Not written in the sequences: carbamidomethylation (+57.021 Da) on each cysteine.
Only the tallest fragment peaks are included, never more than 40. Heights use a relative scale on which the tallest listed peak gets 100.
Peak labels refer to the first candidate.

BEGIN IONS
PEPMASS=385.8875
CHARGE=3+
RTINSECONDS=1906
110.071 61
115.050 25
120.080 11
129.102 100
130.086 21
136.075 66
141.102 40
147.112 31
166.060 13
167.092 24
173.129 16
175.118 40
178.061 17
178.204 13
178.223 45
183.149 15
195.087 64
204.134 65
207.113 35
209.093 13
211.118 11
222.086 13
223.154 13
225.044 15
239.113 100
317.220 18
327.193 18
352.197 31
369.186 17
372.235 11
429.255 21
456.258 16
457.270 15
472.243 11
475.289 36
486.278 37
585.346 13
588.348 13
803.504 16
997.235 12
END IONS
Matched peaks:
- y1 +K, 147.11
- y2 +G, 204.13
- y3 +L, 317.22
- y5 +GT, 475.29
- b2 +TH, 239.11
- b3 +I, 352.20
- y1-H2O, 129.10
- y1-NH3, 130.09
- a2, 211.12
- immonium H, 110.07
First choice: THISK(gg)GTLGK
Est. probability: 0.99
Modified residues: a diglycine remnant of ubiquitin on K5 | Molecular formula: C49H86N16O16 | Calculated mass: 1154.6408 Da | Precursor mass error: -0.1 ppm | Backbone bonds with an ion: 6 of 9 | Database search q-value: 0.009 | Protein match: X-ray repair cross-complementing protein 6 (XRCC6, P12956) | Organism: Homo sapiens | Neutral mass: 1154.641 Da | Residues the ladder does not order: T1-H2, S4-K5, G6-T7

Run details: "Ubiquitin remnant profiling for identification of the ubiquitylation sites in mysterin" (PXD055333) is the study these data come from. Sample: Homo sapiens. Sample conditions: strain: HEK293T; material: cells; genotype: mysterin ATPase mutant (K2426A/K2775A) overexpression; extract: K-ε-GG ubiquitin remnant peptide enrichment. The protease here was trypsin. Fragment spectra were generated by HCD and measured on Orbitrap Fusion Lumos.